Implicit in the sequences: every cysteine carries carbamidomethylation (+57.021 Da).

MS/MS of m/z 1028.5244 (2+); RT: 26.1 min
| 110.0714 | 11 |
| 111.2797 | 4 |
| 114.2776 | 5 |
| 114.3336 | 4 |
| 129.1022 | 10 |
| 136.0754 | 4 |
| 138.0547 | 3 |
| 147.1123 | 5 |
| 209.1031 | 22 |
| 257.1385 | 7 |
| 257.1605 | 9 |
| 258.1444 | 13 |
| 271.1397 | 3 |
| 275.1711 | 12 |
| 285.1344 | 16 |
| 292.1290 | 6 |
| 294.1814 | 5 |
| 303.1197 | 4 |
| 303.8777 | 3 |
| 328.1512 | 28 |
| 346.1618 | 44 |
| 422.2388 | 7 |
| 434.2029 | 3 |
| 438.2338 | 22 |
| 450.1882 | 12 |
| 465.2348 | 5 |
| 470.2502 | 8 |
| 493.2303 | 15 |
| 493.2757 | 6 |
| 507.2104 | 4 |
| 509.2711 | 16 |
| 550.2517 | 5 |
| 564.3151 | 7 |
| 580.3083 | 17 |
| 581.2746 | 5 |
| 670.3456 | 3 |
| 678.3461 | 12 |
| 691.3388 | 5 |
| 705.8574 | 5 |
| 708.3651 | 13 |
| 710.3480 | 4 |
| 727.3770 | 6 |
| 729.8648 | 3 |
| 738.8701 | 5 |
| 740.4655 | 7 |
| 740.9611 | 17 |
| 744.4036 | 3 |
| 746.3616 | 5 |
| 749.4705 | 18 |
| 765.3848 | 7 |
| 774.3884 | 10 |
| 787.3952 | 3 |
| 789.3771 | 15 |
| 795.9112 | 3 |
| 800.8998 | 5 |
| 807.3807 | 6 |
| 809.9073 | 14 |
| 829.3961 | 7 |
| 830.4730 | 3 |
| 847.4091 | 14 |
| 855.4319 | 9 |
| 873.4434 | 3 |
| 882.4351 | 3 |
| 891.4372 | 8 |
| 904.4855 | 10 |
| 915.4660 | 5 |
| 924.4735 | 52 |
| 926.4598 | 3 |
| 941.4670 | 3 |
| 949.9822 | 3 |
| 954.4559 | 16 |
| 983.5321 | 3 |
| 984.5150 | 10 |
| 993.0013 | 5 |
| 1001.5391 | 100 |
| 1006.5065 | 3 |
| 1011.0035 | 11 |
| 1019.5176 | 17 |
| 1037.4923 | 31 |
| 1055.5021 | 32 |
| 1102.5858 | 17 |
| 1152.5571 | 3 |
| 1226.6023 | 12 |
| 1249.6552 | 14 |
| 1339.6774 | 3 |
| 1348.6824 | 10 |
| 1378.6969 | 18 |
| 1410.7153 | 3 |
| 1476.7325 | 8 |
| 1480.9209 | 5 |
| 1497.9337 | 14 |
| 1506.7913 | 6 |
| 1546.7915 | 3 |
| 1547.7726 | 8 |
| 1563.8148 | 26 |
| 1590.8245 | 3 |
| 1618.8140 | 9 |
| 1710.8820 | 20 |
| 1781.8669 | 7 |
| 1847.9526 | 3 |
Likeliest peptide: AHHFGKEFTPPVQAAYQK
Posterior probability: 0.99
Lower-ranked matches: -
Modifications: none
Molecular formula: C96H138N26O25
Calculated mass: 2055.0326 Da
Mass error: +0.8 ppm
Matched intensity: 80%
Protein match: Hemoglobin subunit beta (HBB, P68871)
Position in protein: 116-133
Specificity: one end was not made by the enzyme
Labelled peaks: 147.1123 -> y1 +K, 275.1711 -> y2 +Q, 438.2338 -> y3 +Y, 509.2711 -> y4 +A, 580.3083 -> y5 +A, 708.3651 -> y6 +Q, 904.4855 -> y8 +PV, 1001.5391 -> y9 +P, 1102.5858 -> y10 +T, 1249.6552 -> y11 +F, 1378.6969 -> y12 +E, 1506.7913 -> y13 +K, 1563.8148 -> y14 +G, 1710.8820 -> y15 +F, 1847.9526 -> y16 +H, 924.4735 -> y16^2, 993.0013 -> y17^2 +H, 209.1031 -> b2 +AH, 346.1618 -> b3 +H, 493.2303 -> b4 +F, 550.2517 -> b5 +G, 678.3461 -> b6 +K, 807.3807 -> b7 +E, 954.4559 -> b8 +F, 1055.5021 -> b9 +T, 1152.5571 -> b10 +P, 1348.6824 -> b12 +PV, 1476.7325 -> b13 +Q, 738.8701 -> b13^2, 1547.7726 -> b14 +A, 774.3884 -> b14^2, 1618.8140 -> b15 +A, 809.9073 -> b15^2, 1781.8669 -> b16 +Y, 891.4372 -> b16^2, 129.1022 -> y1-H2O, 257.1605 -> y2-H2O, 258.1444 -> y2-NH3, 691.3388 -> y6-NH3, 984.5150 -> y9-NH3, 1546.7915 -> y14-NH3, 915.4660 -> y16-H2O^2, 328.1512 -> b3-H2O, 789.3771 -> b7-H2O, 1037.4923 -> b9-H2O, 729.8648 -> b13-H2O^2, 765.3848 -> b14-H2O^2, 800.8998 -> b15-H2O^2, 882.4351 -> b16-H2O^2, 465.2348 -> a4, 926.4598 -> a8, 1590.8245 -> a15, 1019.5176 -> precursor-H2O^2, 257.1385 -> internal HF-CO, 271.1397 -> internal QAA, 285.1344 -> internal HF, 292.1290 -> internal YQ, 294.1814 -> internal PPV, 422.2388 -> internal PPVQ, 434.2029 -> internal QAAY, 470.2502 -> internal HFGK, 493.2757 -> internal PPVQA, 564.3151 -> internal PPVQAA, 110.0714 -> imm. H, 136.0754 -> imm. Y

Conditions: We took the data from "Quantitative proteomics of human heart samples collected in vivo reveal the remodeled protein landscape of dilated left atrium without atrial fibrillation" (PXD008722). The sample derives from Homo sapiens. The sample: material: right atrium biopsy; clinical group: mitral valve regurgitation; fraction: 1. Proteins were proteolysed with trypsin. Recorded with HCD fragmentation (instrument: Q Exactive).